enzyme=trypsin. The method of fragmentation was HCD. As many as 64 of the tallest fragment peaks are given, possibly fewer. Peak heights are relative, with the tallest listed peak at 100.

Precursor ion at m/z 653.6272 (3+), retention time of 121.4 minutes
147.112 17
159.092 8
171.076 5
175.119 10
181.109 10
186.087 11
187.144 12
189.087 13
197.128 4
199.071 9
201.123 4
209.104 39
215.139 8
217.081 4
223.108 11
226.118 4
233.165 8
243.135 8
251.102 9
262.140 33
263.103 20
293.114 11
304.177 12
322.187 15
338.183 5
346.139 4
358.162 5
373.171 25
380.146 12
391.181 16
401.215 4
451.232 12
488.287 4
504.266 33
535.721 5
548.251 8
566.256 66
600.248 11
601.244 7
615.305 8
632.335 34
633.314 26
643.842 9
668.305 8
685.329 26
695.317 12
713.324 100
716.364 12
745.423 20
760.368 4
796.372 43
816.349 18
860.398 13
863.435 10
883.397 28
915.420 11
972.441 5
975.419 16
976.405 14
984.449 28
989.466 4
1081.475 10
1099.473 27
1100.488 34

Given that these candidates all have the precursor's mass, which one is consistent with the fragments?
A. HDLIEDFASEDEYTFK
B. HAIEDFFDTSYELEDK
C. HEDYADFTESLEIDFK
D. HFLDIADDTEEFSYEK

The answer is B. Matched b and y ions: 1 for A, 17 for B, 1 for C and 1 for D.

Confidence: confident
Assignments: 713.32 [b6]; 566.26 [b5]; 796.37 [y6]; 209.10 [b2]; 504.27 [y4]; 262.14 [y2]; 883.40 [y7]; 984.45 [y8]; 1099.47 [y9]; 633.31 [y5]; 685.33 [a6]; 373.17 [y3-H2O]; 263.10 [internal-DF]; 147.11 [y1]; 975.42 [b8]; 391.18 [y3]; 322.19 [b3]; 860.40 [b7]; 189.09 [internal-TS]; 695.32 [b6-H2O]; 304.18 [b3-H2O]; 451.23 [b4]; 380.15 [internal-SYE]; 293.11 [internal-YE]; 223.11 [internal-SY-CO]; 1081.48 [y9-H2O]; 181.11 [a2]; 251.10 [internal-SY]; 199.07 [internal-DT-H2O]; 615.31 [y5-H2O]; 548.25 [b5-H2O]; 243.14 [internal-IE]; 215.14 [internal-IE-CO]; 171.08 [internal-TS-H2O]; 358.16 [internal-IED]; 217.08 [internal-DT]; 226.12 [b4^2]